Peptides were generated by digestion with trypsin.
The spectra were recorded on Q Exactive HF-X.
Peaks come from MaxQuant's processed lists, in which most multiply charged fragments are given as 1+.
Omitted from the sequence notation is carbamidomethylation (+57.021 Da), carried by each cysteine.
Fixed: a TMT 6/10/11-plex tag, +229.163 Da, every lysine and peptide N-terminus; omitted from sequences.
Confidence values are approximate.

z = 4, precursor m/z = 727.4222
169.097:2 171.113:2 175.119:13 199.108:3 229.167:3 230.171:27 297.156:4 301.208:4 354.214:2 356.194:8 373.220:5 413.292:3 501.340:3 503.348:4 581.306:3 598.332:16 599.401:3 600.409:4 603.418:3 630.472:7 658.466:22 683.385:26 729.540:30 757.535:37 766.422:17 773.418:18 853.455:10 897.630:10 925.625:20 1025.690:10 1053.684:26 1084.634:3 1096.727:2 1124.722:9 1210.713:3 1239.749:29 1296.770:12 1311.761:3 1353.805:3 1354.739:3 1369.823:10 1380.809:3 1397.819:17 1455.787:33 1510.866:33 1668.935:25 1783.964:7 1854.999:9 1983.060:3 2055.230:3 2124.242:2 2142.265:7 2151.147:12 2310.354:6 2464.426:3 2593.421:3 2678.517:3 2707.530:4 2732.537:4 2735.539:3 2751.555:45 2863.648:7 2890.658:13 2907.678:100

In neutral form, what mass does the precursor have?
That works out to 2905.660 Da: (m/z − 1.00728) × 4.

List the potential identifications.
AKVPAQAN[Deamidated]GTPTTKSPAPGAPTR
Confidence in the match: confident

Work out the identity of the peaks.
175.12 is y1, 373.22 is y3, 598.33 is y6, 766.42 is y8, 853.46 is y9, 1210.71 is y10, 1311.76 is y11, 301.21 is b1, 658.47 is b2, 757.54 is b3, 925.63 is b5, 1053.68 is b6, 1124.72 is b7, 1239.75 is b8, 1296.77 is b9, 1397.82 is b10, 356.19 is y3-NH3, 581.31 is y6-NH3, 2124.24 is b15-NH3, 630.47 is a2, 729.54 is a3, 897.63 is a5, 1025.69 is a6, 1096.73 is a7, 1369.82 is a10, 297.16 is int(PAQ), 230.17 is intact tag

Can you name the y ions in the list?
y1, y3, y6, y8, y9, y10 and y11.

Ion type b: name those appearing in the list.
b1, b2, b3, b5, b6, b7, b8, b9 and b10.